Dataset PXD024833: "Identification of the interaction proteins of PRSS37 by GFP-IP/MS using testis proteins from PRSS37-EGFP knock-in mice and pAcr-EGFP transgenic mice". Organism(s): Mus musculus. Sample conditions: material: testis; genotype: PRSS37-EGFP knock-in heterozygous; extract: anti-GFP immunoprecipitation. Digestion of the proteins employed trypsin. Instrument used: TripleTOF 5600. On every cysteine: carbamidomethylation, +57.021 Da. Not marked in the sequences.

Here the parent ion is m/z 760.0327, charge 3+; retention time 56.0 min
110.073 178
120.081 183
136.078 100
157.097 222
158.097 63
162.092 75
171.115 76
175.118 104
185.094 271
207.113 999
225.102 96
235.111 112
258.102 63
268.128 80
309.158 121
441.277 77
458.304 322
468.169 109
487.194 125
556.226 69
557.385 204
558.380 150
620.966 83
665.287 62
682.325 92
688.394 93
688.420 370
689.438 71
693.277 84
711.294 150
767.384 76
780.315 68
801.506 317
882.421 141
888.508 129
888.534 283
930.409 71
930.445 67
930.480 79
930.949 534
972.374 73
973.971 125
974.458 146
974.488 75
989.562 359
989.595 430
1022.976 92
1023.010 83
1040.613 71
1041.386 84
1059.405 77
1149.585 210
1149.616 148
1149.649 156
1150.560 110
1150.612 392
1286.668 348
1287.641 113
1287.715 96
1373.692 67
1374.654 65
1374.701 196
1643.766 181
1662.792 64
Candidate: SFPSPTQCSHCTSLMVGLIR - 99%
Calculated mass: 2277.0704 Da
Share of listed intensity explained: 53%
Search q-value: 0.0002
From protein: Serine/threonine-protein kinase MRCK beta (Cdc42bpb, Q7TT50)
Organism: Mus musculus
Measured neutral mass: 2277.076 Da
Order taken from the database: S1-F2, P5-Q7, G17-I19
Peak identities: 175.118: y1, 458.304: y4, 557.385: y5, 688.420: y6, 801.506: y7, 888.534: y8, 989.595: y9, 1149.616: y10, 1286.668: y11, 1373.692: y12, 767.384: y13²⁺, 930.445: y16²⁺, 973.971: y17²⁺, 235.111: b2, 441.277: y4-NH3, 1643.766: y14-H2O, 556.226: b10-H2O²⁺, 930.409: b17-H2O²⁺, 207.113: a2, 157.097: internal VG, 171.115: internal GL, 185.094: internal PS, 711.294: internal PTQCSH, 110.073: Imm-H, 120.081: Imm-F